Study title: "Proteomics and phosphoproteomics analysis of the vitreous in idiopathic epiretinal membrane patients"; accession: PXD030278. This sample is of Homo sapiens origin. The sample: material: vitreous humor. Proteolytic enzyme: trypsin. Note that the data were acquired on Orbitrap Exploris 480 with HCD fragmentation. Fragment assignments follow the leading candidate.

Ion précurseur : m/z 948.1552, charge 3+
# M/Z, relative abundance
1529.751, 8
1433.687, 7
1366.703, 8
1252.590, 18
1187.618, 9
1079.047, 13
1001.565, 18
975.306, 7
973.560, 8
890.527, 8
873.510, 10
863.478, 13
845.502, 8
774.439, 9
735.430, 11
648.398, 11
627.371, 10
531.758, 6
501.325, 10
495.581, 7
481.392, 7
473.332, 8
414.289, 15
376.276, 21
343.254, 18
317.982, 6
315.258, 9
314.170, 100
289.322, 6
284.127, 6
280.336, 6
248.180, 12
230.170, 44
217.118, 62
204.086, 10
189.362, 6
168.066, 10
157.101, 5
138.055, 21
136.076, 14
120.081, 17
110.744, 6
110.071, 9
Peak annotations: 217.118 -> y2 +PT | 314.170 -> y3 +P | 343.254 -> b1 +[+229.1629]-I | 414.289 -> b2 +A | 501.325 -> b3 +S | 648.398 -> b4 +F | 735.430 -> b5 +S | 863.478 -> b6 +Q | 1252.590 -> b9 +NC[+57.0215]D | 315.258 -> a1 | 473.332 -> a3 | 627.371 -> internal PGK[+229.1629]D | 774.439 -> internal PGK[+229.1629]DF | 120.081 -> imm. F | 136.076 -> imm. Y | 230.170 -> intact tag
Best hit: [+229.1629]-IASFSQNC[+57.0215]DIYPGK[+229.1629]DFVQPPT
Match probability: 0.90
Matched intensity: 60%; Cleavages seen: 9 of 20; Species: Homo sapiens; Observed mass: 2841.444 Da; Specificity: one end was not made by the enzyme; Stretches of unproven order: N7-D9, I10-Q18, P20-T21